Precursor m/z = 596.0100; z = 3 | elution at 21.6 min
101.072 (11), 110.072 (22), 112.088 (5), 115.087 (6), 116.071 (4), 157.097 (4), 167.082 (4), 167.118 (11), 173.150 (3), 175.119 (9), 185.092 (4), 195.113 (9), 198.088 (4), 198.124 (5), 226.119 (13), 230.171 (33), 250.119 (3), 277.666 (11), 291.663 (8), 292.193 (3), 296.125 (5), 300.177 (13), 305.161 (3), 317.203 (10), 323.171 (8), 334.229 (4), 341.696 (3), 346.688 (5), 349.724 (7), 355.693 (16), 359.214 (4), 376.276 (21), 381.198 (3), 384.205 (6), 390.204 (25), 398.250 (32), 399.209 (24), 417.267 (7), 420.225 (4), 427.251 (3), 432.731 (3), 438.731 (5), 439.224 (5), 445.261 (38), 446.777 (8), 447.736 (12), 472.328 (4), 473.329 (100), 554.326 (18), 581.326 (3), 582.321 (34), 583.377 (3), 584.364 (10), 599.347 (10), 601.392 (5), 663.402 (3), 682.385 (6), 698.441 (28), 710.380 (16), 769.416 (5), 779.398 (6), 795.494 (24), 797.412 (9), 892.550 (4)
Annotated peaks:
- 101.07: imm. Q
- 110.07: imm. H
- 157.10: internal-SP-CO
- 167.08: internal-SP-H2O
- 167.12: internal-PP-CO
- 185.09: internal-SP
- 195.11: internal-PP
- 198.12: internal-PQ-CO
- 226.12: internal-PQ
- 230.17: whole tag
- 291.66: b3^2
- 317.20: b1
- 323.17: internal-PPQ
- 346.69: b4-H2O^2
- 349.72: y4^2
- 355.69: b4^2
- 376.28: y1
- 390.20: b5-H2O^2
- 398.25: y5^2
- 399.21: b5^2
- 417.27: a2
- 420.23: internal-PPPQ
- 427.25: b2-H2O
- 438.73: b6-H2O^2
- 439.22: b6-NH3^2
- 445.26: b2
- 446.78: y6^2
- 447.74: b6^2
- 473.33: y2
- 554.33: a3
- 582.32: b3
- 583.38: y3-H2O
- 584.36: y3-NH3
- 601.39: y3
- 682.39: a4
- 698.44: y4
- 710.38: b4
- 769.42: a5
- 779.40: b5-H2O
- 795.49: y5
- 797.41: b5
- 892.55: y6
Top candidate: [+229.1629]-SQHQSPPPPQPK[+229.1629]
Estimated confidence: near certain
Modifications: a TMT 6/10/11-plex tag on the N-terminus and a TMT 6/10/11-plex tag on K12; Formula: C74[13C]8H130N20[15N]2O22; Theoretical neutral mass: 1784.9939 Da; Error: +8.0 ppm; Share of listed intensity explained: 85%; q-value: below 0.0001; Protein match: Polyadenylate-binding protein-interacting protein 1 (Paip1, F6Y616); Precursor neutral mass: 1785.008 Da; Residues whose order the peaks leave open: none

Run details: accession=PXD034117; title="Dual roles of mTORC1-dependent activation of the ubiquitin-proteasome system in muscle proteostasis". The sample is from Mus musculus. Conditions of this sample: material: skeletal muscle. The proteins were cleaved with trypsin. Acquisition instrument: Q Exactive HF.